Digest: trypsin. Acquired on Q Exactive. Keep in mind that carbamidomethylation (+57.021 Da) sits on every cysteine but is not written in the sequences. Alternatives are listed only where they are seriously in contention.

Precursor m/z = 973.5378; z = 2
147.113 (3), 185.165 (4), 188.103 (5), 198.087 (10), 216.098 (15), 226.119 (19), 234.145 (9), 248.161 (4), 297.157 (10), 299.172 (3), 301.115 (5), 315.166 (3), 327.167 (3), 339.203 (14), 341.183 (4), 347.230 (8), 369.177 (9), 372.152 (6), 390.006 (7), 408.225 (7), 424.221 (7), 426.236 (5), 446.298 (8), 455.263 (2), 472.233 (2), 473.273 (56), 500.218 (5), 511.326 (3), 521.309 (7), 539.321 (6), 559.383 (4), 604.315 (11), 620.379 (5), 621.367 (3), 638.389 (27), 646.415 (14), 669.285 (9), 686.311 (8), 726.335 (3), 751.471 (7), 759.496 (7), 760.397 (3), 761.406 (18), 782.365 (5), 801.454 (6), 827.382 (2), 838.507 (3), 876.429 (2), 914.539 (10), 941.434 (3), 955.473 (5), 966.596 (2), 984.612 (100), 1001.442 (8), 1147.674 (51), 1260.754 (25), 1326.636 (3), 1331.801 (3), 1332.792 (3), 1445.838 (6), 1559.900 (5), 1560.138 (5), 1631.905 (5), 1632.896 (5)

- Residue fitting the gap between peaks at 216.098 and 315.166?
  Taking the difference yields 99.068, in agreement with valine (V), residue mass 99.068.

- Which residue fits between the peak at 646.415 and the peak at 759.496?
  Gap of 113.081 observed, consistent with residue mass 113.084 for leucine or isoleucine (L/I).

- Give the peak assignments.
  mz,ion
984.61,y9
1147.67,y10
638.39,internal PQLSLV
1260.75,y11
226.12,internal PQ
216.10,b2
646.42,y6
339.20,internal PQL
198.09,b2-18
297.16,b3-18
234.15,y2
669.29,b7-17
686.31,b7
446.30,y4
347.23,y3
759.50,y7
539.32,internal PQLSL
1445.84,y13
372.15,internal GENA
1632.90,y15 M+1
301.12,internal GEN
426.24,internal PQLS
1631.91,y15
782.37,b8-17
188.10,a2
559.38,y5
299.17,internal NAL
1332.79,y12 M+1
315.17,b3
147.11,y1
1331.80,y12
966.60,y9-18

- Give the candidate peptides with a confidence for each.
  NTVGENALYPQLSLVISK (99%)

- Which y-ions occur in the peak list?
  y1, y2, y3, y4, y5, y6, y7, y9, y10, y11, y12, y13 and y15.

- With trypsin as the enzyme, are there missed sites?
  No, none.

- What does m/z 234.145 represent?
  The peak at m/z 234.145 is the ion y2, which here means the last 2 residues (SK), charge 1+.

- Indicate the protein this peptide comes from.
  SsuA/THI5-like domain-containing protein (TPHV1_190065, A0A0B7GSK9, Treponema phagedenis), residues 207 to 224 (shared; other genes: 1).